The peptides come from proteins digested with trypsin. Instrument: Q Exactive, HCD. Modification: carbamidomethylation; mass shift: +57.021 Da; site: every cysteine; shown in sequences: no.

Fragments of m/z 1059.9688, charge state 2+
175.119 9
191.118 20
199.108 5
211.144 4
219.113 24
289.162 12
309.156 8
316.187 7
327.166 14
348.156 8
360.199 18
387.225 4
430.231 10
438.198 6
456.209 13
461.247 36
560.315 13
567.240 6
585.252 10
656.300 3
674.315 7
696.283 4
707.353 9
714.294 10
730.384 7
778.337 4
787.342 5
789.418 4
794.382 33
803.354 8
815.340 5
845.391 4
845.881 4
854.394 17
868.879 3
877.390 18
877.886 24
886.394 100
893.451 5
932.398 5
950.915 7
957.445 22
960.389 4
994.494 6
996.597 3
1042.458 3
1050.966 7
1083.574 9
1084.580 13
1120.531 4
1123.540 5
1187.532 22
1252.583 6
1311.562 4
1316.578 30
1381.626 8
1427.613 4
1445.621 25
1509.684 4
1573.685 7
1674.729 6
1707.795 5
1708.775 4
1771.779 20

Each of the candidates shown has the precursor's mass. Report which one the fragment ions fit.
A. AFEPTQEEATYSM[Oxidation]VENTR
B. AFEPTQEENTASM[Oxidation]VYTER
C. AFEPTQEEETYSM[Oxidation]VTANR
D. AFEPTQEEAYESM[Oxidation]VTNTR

C, peptide AFEPTQEEETYSM[Oxidation]VTANR.

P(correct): 99%
Fragment assignments:
| m/z | ion |
|---|---|
| 175.119 | y(1) |
| 289.162 | y(2) |
| 360.199 | y(3) |
| 461.247 | y(4) |
| 560.315 | y(5) |
| 707.353 | y(6) |
| 794.382 | y(7) |
| 957.445 | y(8) |
| 1187.532 | y(10) |
| 1316.578 | y(11) |
| 1445.621 | y(12) |
| 1573.685 | y(13) |
| 787.342 | y(13)²⁺ |
| 1674.729 | y(14) |
| 1771.779 | y(15) |
| 886.394 | y(15)²⁺ |
| 950.915 | y(16)²⁺ |
| 219.113 | b(2) |
| 348.156 | b(3) |
| 674.315 | b(6) |
| 803.354 | b(7) |
| 932.398 | b(8) |
| 730.384 | y(7)-CH4SO |
| 893.451 | y(8)-CH4SO |
| 994.494 | y(9)-CH4SO |
| 1123.540 | y(10)-CH4SO |
| 1252.583 | y(11)-CH4SO |
| 1381.626 | y(12)-CH4SO |
| 1427.613 | y(12)-H2O |
| 1509.684 | y(13)-CH4SO |
| 778.337 | y(13)-H2O²⁺ |
| 854.394 | y(15)-CH4SO²⁺ |
| 877.390 | y(15)-H2O²⁺ |
| 877.886 | y(15)-NH3²⁺ |
| 656.300 | b(6)-H2O |
| 191.118 | a(2) |
| 1050.966 | precursor-H2O²⁺ |
| 199.108 | int. PT |
| 309.156 | int. PTQ-H2O |
| 327.166 | int. PTQ |
| 456.209 | int. EPTQ |
| 585.252 | int. PTQEE |
| 714.294 | int. PTQEEE |